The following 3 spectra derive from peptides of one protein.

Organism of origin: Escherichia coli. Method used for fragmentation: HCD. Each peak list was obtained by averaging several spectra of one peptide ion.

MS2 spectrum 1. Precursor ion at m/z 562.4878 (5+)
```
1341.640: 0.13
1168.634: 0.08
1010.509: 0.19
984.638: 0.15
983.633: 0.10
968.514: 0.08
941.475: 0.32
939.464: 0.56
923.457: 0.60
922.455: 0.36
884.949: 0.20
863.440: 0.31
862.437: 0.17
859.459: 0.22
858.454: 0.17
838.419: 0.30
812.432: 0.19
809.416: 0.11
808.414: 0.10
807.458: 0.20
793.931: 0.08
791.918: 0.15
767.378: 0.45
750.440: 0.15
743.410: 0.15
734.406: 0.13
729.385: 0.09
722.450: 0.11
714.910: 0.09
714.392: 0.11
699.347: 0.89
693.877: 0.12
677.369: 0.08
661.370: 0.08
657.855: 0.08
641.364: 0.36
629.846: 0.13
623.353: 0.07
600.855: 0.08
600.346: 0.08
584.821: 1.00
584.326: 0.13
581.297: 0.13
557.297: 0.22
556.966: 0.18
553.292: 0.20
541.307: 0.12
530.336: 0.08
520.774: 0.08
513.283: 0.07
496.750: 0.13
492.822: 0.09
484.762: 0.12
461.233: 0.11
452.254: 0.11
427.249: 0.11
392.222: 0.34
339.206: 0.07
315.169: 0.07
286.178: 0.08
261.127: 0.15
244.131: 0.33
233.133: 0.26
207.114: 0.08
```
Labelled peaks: y6 at 722.450, y7++ at 427.249, y8 at 968.514, y8++ at 484.762, y9++ at 541.307, y10 at 1168.634, y10++ at 584.821, y11++ at 641.364, y12++ at 734.406, y13++ at 791.918, y15++ at 884.949, b5 at 513.283, b7 at 699.347, b8 at 812.432, b9 at 941.475, b10++ at 520.774, b13 at 1341.640, b9-H2O at 923.457
Likeliest peptide: LRDAGADIEVGEDWISLDMHGKRPK [99%]

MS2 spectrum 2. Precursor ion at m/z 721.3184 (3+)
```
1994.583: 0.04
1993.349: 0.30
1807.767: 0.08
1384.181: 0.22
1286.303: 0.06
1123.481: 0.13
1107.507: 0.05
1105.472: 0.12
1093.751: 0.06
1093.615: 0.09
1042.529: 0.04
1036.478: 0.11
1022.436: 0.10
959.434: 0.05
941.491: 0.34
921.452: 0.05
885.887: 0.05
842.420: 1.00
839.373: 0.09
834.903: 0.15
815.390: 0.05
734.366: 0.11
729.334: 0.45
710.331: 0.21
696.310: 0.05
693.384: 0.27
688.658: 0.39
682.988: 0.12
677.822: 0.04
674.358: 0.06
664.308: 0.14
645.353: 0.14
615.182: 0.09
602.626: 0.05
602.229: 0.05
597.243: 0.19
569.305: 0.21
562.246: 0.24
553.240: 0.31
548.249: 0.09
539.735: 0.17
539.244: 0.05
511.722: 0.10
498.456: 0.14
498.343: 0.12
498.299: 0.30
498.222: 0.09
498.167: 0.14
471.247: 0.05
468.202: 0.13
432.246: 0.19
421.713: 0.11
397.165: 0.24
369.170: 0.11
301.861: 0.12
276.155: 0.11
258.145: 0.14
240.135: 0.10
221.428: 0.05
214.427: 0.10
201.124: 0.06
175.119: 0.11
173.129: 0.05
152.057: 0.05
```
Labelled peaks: y2 at 276.155, y4 at 432.246, y5 at 569.305, y6 at 729.334, y7 at 842.420, y7++ at 421.713, y8 at 941.491, y8++ at 471.247, y9 at 1042.529, b4 at 397.165, b5 at 468.202, b6 at 597.243, b7 at 710.331, b8 at 839.373, y2-H2O at 258.145, y12-H3PO4++ at 677.822, y13-H3PO4++ at 734.366, b10-H3PO4 at 1022.436, b10-H3PO4++ at 511.722, b11-H3PO4 at 1123.481, b11-H3PO4++ at 562.246, b11-H2O++ at 602.229, b18-H3PO4++ at 959.434, a4 at 369.170, precursor-H3PO4+++ at 688.658, internal-TV-CO at 173.129, internal-TV at 201.124
Likeliest peptide: MGAHAEIES[+79.9663]NTVIC[+57.0215]HGVEK [98%]

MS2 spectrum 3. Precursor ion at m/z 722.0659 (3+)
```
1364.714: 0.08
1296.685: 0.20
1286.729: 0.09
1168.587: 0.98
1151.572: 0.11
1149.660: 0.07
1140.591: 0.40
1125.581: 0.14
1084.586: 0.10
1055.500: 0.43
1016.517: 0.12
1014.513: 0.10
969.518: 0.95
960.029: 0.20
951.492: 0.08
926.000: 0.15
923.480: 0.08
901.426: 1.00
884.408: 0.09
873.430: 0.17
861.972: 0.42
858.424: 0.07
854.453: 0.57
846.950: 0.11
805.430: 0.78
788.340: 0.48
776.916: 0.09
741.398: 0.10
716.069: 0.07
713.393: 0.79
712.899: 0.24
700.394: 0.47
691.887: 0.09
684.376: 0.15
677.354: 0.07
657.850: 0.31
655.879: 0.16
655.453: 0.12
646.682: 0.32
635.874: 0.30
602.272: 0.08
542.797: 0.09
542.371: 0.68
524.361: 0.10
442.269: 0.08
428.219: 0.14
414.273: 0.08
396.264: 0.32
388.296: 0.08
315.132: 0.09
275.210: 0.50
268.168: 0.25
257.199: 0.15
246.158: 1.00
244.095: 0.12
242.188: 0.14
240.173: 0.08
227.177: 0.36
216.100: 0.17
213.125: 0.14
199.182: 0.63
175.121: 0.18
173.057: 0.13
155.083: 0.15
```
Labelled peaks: y1 at 175.121, y2 at 246.158, y8 at 854.453, y10 at 1125.581, y12++ at 677.354, y13++ at 741.398, y14++ at 776.916, y15++ at 805.430, y16++ at 861.972, y17++ at 926.000, y18++ at 969.518, y18+++ at 646.682, y19+++ at 684.376, b2 at 227.177, b4 at 442.269, b12++ at 655.879, b18++ at 960.029, a2 at 199.182, a4 at 414.273, precursor-H2O+++ at 716.069
Likeliest peptide: LLSQLGAKVERN[+0.9840]GSVHIDAR [99%]

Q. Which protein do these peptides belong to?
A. UDP-N-acetylglucosamine 1-carboxyvinyltransferase (murA, P0A749).

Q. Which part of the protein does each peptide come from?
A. LLSQLGAKVERNGSVHIDAR (56-75), LRDAGADIEVGEDWISLDMHGKRPK (266-290), MGAHAEIESNTVICHGVEK (341-359).

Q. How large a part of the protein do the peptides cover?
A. Coverage: 64 of 419 residues, 15%.